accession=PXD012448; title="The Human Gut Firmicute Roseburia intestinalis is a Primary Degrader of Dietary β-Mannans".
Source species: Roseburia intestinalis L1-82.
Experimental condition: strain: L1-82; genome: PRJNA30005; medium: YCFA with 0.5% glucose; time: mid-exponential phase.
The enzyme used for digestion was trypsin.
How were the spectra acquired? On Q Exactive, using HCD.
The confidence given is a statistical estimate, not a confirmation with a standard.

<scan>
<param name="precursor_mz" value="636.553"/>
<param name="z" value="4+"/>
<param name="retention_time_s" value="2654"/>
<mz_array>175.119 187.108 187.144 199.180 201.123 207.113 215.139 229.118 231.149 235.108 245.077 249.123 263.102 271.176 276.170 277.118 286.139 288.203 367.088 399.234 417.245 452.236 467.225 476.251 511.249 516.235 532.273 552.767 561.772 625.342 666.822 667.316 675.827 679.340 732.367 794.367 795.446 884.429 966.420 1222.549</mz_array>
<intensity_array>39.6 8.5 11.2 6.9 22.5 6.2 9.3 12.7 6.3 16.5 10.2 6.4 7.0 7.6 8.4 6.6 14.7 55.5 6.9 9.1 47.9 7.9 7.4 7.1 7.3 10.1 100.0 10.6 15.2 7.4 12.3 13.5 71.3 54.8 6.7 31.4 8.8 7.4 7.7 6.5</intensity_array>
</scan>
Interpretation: KFEAFNFHTIDIN[Deamidated]GNDFDEIR
How sure: tentative
Lower-ranked matches: KFEAFNFHTIDINGN[Deamidated]DFDEIR - tentative
Same sequence; the site is what is uncertain.
Taxon: Roseburia intestinalis
Peak annotations, taking the likeliest candidate:
- y1, 175.119
- internal-TI-CO, 187.144
- internal-ID-CO, 201.123
- internal-TI, 215.139
- internal-ID, 229.118
- internal-DF-CO, 235.108
- internal-DE, 245.077
- internal-FE-CO, 249.123
- internal-DF, 263.102
- y2-NH3, 271.176
- b2, 276.170
- internal-FE, 277.118
- internal-IN[Deamidated]G, 286.139
- y2, 288.203
- y3-H2O, 399.234
- y3, 417.245
- internal-HTID, 467.225
- b4, 476.251
- b8++, 511.249
- y4, 532.273
- b9-H2O++, 552.767
- b9++, 561.772
- b11-H2O++, 666.822
- b11-NH3++, 667.316
- b11++, 675.827
- y5, 679.340
- b12++, 732.367
- y6, 794.367
- b7, 884.429